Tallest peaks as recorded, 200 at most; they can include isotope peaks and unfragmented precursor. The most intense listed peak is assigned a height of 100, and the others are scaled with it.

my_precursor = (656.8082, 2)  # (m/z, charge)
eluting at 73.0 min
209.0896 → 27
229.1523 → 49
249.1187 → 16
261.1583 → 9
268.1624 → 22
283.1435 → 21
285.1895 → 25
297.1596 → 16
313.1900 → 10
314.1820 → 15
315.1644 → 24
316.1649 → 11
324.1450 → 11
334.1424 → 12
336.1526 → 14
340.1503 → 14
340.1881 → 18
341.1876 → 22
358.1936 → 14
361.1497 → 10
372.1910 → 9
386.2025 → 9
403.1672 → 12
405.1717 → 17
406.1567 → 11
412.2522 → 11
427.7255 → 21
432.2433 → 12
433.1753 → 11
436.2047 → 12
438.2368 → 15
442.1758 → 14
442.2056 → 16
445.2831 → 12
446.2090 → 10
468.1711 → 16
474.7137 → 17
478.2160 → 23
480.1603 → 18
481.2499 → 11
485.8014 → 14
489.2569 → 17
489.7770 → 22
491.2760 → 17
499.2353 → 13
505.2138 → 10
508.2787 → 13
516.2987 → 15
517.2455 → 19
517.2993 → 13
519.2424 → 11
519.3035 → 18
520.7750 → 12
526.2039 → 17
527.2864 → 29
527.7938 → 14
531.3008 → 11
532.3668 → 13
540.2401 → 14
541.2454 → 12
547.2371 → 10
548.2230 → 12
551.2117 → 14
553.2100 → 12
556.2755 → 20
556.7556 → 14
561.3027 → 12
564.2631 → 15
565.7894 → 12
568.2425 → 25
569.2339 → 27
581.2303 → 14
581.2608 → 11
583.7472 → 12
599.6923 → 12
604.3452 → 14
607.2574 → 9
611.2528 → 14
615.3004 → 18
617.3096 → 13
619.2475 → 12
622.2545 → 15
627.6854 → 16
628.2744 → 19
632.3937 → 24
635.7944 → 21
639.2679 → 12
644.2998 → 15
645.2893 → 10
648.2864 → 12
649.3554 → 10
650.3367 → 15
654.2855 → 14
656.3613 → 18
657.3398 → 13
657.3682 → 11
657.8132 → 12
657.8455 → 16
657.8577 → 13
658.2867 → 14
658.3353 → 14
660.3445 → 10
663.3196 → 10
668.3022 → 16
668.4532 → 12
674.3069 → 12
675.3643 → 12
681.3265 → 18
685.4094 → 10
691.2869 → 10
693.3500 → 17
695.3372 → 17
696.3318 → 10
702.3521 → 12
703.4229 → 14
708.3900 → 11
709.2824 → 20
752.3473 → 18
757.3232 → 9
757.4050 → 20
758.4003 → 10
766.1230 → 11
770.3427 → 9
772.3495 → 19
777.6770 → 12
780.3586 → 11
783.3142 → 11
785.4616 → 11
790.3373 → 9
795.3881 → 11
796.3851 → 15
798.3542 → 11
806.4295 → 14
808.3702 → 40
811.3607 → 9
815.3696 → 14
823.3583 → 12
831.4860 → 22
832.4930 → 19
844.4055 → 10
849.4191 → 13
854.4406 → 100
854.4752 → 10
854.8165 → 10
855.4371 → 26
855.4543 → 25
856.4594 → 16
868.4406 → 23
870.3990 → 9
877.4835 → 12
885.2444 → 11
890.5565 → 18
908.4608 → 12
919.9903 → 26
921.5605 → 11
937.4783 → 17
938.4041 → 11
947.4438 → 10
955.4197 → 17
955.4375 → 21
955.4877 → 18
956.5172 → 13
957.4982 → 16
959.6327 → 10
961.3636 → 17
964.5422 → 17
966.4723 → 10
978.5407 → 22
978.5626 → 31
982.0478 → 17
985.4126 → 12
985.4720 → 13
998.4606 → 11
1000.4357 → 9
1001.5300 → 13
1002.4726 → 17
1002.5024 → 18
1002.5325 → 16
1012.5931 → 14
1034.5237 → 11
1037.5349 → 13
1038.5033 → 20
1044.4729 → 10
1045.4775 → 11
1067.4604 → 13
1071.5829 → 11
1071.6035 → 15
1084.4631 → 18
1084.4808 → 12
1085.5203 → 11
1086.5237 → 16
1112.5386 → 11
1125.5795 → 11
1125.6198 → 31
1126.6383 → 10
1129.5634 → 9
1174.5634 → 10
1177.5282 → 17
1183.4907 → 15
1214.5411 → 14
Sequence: VSQMAQYFEPL 95%
PTMs: none; Formula: C60H89N13O18S; Matched intensity: 12%; Bond coverage: 7 of 10; From protein: Talin-1 (TLN1, Q9Y490); Position in protein: 1731-1741; Measured neutral mass: 1311.602 Da; Order taken from the database: V1-Q3, P10-L11
Marked peaks: 229.1523: y2; 297.1596: b3-18; 315.1644: b3; 316.1649: b3 13C; 340.1881: y3-18; 358.1936: y3; 446.2090: b4; 499.2353: b5-18; 517.2455: b5; 628.2744: b6-17; 645.2893: b6; 790.3373: b7-18; 796.3851: y6; 808.3702: b7; 849.4191: y7-18; 938.4041: b8-17; 955.4375: b8; 998.4606: y8; 1067.4604: b9-17; 1084.4631: b9

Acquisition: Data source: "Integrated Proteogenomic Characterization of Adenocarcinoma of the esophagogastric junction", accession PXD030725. The sample was sourced from Homo sapiens. Experimental condition: material: esophagogastric junction tissue. Proteins were proteolysed with trypsin. Measurements were performed with autoflex as the instrument.